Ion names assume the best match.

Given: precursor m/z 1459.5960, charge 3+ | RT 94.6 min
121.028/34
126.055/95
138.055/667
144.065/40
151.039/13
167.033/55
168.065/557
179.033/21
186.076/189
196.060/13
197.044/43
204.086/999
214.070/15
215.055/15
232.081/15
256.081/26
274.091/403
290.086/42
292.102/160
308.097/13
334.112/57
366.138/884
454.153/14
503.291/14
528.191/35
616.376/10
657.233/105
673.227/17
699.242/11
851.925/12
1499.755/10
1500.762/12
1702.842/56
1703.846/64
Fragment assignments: nothing assigned
Likeliest peptide: none found
Neutral mass: 4375.766 Da

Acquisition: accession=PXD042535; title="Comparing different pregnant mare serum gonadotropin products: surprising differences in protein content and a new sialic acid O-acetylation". The sample analysed here came from Equus caballus. The peptides come from proteins digested with trypsin. Tandem mass spectra were obtained on Q Exactive.